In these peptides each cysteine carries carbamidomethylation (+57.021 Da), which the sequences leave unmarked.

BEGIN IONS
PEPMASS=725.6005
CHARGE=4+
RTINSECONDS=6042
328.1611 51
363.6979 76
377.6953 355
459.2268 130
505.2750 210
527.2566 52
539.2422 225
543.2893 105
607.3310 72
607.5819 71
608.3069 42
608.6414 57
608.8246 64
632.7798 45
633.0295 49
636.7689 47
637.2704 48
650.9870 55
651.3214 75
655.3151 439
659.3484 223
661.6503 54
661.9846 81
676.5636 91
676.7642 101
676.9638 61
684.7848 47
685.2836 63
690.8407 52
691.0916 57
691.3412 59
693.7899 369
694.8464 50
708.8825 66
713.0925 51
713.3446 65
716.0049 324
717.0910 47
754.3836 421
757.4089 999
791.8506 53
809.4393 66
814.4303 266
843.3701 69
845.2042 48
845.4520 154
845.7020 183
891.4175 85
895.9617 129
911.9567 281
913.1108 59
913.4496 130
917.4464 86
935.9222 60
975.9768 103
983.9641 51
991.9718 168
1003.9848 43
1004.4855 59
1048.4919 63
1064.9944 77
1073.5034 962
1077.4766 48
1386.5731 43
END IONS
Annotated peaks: nothing assigned
Shortlist: no reliable match
Precursor neutral mass: 2898.373 Da

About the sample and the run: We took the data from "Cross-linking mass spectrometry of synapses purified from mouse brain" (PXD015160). The sample was obtained from Mus musculus. The peptides result from digestion with trypsin. Fragment spectra were generated by CID and measured on LTQ Orbitrap.